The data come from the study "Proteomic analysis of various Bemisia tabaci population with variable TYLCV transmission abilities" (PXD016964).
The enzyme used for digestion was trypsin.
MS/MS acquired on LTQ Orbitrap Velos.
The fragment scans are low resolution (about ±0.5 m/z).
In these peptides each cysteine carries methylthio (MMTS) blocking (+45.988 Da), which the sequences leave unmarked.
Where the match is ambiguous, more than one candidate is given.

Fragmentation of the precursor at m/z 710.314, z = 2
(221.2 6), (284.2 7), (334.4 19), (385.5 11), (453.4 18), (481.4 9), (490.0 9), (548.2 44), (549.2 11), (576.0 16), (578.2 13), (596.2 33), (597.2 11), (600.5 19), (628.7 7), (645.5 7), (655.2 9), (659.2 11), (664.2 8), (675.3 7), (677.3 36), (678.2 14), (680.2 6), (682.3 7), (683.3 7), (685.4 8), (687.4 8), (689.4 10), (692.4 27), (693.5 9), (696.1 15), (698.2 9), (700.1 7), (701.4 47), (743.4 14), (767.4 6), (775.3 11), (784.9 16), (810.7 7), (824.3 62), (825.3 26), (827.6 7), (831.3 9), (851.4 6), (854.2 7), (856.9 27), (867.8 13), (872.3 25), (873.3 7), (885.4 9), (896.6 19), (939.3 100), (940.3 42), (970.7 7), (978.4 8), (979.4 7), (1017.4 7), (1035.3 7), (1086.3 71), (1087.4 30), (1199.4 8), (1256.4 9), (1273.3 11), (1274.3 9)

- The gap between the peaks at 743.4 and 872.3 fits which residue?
  Between the peaks lies a gap of 128.9, matching glutamate (E), for which the residue mass is 129.0.

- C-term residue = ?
  Glutamine, written Q.

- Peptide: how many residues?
  Length: 11 residues.

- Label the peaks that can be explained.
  {"284.2": "y2+", "548.2": "y4+", "677.3": "y5+", "824.3": "y6+", "939.3": "y7+", "1086.3": "y8+", "1199.4": "y9+", "600.5": "y9++", "1256.4": "y10+", "628.7": "y10++", "221.2": "b2+", "596.2": "b5+", "743.4": "b6+", "872.3": "b7+", "1035.3": "b8+", "659.2": "y5-H2O+", "578.2": "b5-H2O+", "854.2": "b7-H2O+", "1017.4": "b8-H2O+", "701.4": "parent-H2O++", "549.2": "y4+ 13C", "597.2": "b5+ 13C", "678.2": "y5+ 13C", "825.3": "y6+ 13C", "873.3": "b7+ 13C", "940.3": "y7+ 13C", "1087.4": "y8+ 13C"}

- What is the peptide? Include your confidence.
  YGLFDFEYTHQ
Confidence: 0.99
Alternatives: none found

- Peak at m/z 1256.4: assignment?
  Identity of m/z 1256.4: y10+ - the last 10 residues (GLFDFEYTHQ), charge 1+.

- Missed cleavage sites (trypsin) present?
  None were missed.

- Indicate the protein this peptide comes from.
  ADF-H domain-containing protein (BEMITA_LOCUS1067, A0A9P0G1H1), residues 66 to 76.